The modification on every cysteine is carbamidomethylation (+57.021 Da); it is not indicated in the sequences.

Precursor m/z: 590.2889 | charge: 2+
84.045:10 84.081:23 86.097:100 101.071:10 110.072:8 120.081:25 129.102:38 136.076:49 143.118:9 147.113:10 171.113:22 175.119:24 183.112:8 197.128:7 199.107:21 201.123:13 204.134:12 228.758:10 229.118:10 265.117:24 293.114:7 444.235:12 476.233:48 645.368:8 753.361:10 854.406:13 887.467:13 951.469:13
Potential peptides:
  LDPTMAVM(ox)TGK (tentative)
  LDPTM(ox)AVMTGK (tentative)
The fragments leave the site open.
From protein: Nonspecific lipid-transfer protein (CCNA_02337, A0A0H3CBU0)
Position in protein: 68-78
Species: Caulobacter vibrioides
Neutral mass: 1178.563 Da
Assigned peaks under the best match:
84.045 10 ?
84.081 23 imm(K-NH3)
86.097 100 imm(L/I)
101.071 10 ?
110.072 8 ?
120.081 25 ?
129.102 38 y1-H2O
136.076 49 ?
143.118 9 AV-CO internal
147.113 10 y1
171.113 22 AV internal
175.119 24 ?
183.112 8 ?
197.128 7 ?
199.107 21 PT internal
201.123 13 a2
204.134 12 y2
228.758 10 ?
229.118 10 b2
265.117 24 ?
293.114 7 ?
444.235 12 y9-CH4SO 2+
476.233 48 y9 2+
645.368 8 ?
753.361 10 y7
854.406 13 y8
887.467 13 y9-CH4SO
951.469 13 y9

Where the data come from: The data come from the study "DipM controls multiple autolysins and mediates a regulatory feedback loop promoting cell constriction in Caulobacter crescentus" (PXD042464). The sample comes from Caulobacter vibrioides. Cleaved with trypsin. Setup: Q Exactive Plus, HCD.